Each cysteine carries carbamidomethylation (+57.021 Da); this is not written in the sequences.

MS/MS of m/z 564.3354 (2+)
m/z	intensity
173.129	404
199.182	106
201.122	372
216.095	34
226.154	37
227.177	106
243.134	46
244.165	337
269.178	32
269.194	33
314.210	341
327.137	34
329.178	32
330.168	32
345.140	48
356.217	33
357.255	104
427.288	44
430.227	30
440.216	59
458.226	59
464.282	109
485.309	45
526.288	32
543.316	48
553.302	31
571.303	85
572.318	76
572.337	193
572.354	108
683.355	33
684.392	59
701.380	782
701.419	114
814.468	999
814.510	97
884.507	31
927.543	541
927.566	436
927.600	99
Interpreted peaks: y2 at 244.165, y3 at 357.255, y4 at 485.309, y5 at 572.337, y6 at 701.380, y7 at 814.468, y8 at 927.543, y8²⁺ at 464.282, b2 at 201.122, b3 at 314.210, b4 at 427.288, b8 at 884.507, y2-H2O at 226.154, a2 at 173.129, internal-II-CO at 199.182, internal-II at 227.177, internal-LE at 243.134, internal-SQL at 329.178, internal-ESQ at 345.140, internal-ILE at 356.217, internal-LESQ at 458.226
Leading candidate: SIILESQLPK
Confidence in the match: 50%
Next best: SLILESQLPK [50%]

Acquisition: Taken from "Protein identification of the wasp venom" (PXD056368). Sample details: organism: Vespa mandarinia; material: venom sac (female wasp); extract: acetone-precipitated protein, SDS-PAGE in-gel tryptic digest. The digest was prepared with trypsin. The data come from TripleTOF 5600+.